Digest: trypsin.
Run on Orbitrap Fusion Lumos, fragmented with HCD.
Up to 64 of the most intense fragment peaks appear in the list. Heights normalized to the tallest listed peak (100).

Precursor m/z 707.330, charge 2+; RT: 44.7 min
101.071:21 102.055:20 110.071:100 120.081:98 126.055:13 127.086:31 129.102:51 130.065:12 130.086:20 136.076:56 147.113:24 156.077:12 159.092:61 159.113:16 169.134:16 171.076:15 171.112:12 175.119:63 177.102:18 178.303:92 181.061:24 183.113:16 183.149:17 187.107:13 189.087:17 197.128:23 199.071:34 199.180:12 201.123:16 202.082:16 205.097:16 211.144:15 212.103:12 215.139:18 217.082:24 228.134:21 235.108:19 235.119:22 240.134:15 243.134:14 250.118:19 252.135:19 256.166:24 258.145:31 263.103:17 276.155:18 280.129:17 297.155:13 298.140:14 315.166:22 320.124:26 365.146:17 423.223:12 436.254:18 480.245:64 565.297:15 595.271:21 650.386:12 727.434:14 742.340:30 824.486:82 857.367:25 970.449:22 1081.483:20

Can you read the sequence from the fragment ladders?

The precursor at m/z 707.330, charge 2+, has a neutral mass of 1412.645 Da.

The y ladder begins at 19.018 (water plus a proton) and is read from the C-terminus:
y1 147.113: +128.095 = K
y2 276.155: +129.042 = E
y3 423.223: +147.068 = F
y4 480.245: +57.022 = G
y5 595.271: +115.026 = D
y6 742.340: +147.069 = F
y7 857.367: +115.027 = D
y8 970.449: +113.082 = L/I
How far from the last y ion to MH+? 443.20 = a gap (residues unknown)

That gives [443.20]LDFDGFEK; these steps do not settle the rest. L is written for L/I.

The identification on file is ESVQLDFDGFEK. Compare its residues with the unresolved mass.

ESVQ weighs 443.202, for the gap of 443.20.
Whole peptide: calculated 1412.646 Da, measured 1412.645.

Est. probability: 0.99
Peak assignments: y1 +K 147.11, y2 +E 276.16, y3 +F 423.22, y4 +G 480.25, y5 +D 595.27, y6 +F 742.34, y7 +D 857.37, y8 +L 970.45, b2 +ES 217.08, y1-H2O 129.10, y1-NH3 130.09, y2-H2O 258.15, y9-NH3 1081.48, b2-H2O 199.07, b3-H2O 298.14, a1 102.06, a2 189.09, SVQ-H2O internal 297.16, SVQ internal 315.17, FDG internal 320.12, imm Q 101.07, imm F 120.08